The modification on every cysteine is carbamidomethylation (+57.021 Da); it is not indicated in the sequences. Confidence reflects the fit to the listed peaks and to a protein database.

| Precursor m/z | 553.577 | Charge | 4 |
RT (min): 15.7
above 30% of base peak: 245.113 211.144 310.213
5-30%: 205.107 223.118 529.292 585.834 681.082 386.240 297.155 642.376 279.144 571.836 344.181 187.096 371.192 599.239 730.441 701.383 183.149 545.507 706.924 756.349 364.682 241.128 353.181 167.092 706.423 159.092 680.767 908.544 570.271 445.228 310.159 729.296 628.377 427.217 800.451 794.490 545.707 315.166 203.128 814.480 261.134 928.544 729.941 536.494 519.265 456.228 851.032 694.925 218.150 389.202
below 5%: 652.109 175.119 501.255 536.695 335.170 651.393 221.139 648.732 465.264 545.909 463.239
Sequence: HRARAHSIQIIKVDSIPAAK (probable, 90%)
Modified residues: none
Formula: C97H167N33O26
Calculated mass: 2210.2760 Da
Bonds covered: 8 of 19
Source protein: Large ribosomal subunit protein eL20 (RpL18A, P41093)
Protein positions: 117-136
Labelled peaks: y2 (218.150) | y4 (386.240) | y7 (701.383) | y8 (800.451) | y9 (928.544) | b8 2+ (465.264) | b9 2+ (529.292) | b10 2+ (585.834) | b11 2+ (642.376) | b12 2+ (706.423) | b12 2+ isotope (706.924)

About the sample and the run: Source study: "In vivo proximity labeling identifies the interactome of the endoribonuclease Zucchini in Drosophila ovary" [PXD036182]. Taxonomy: Drosophila melanogaster. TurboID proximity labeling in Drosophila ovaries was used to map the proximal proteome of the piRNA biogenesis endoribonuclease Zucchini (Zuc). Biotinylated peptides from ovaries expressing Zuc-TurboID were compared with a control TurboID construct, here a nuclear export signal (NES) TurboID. Conditions of this sample: material: ovary; genotype: transgenic Zucchini-TurboID; treatment: bait: Zucchini-TurboID; extract: streptavidin-enriched biotinylated peptides. Cleavage enzyme: trypsin. Spectra from Orbitrap Eclipse, fragmentation method HCD.